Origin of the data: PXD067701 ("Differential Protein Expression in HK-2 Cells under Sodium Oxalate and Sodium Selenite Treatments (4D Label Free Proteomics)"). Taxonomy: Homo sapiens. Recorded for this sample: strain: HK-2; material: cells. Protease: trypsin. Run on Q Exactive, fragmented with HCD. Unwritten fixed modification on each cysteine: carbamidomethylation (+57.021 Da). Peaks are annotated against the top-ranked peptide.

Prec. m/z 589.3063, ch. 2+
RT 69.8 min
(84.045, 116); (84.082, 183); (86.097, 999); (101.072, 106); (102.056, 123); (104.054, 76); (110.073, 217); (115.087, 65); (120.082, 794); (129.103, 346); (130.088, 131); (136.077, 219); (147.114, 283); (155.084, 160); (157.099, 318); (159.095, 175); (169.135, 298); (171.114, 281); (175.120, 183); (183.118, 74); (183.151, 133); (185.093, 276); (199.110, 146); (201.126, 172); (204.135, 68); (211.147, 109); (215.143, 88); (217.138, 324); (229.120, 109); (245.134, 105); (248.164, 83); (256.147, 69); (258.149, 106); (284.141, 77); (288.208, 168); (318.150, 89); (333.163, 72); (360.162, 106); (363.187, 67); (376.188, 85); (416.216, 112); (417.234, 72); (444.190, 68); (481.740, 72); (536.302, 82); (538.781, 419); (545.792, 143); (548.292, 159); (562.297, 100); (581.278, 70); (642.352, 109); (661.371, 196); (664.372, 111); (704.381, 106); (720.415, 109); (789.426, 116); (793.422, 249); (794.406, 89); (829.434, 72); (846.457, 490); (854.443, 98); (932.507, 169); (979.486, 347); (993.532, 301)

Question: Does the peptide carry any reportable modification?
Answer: No, there is none to report.

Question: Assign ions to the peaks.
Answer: 147.11 (y1) | 664.37 (y5) | 793.42 (y6) | 979.49 (y7) | 538.78 (y8^2) | 199.11 (b2) | 129.10 (y1-H2O) | 130.09 (y1-NH3) | 258.15 (y2-H2O) | 481.74 (y7-NH3^2) | 171.11 (a2) | 444.19 (internal-WEQ) | 84.05 (E-H2O immonium) | 84.08 (K-NH3 immonium) | 86.10 (L/I immonium) | 101.07 (Q immonium) | 102.06 (E immonium) | 120.08 (F immonium) | 159.10 (W immonium)

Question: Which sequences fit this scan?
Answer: TPWEQFLEK (confident, 99%)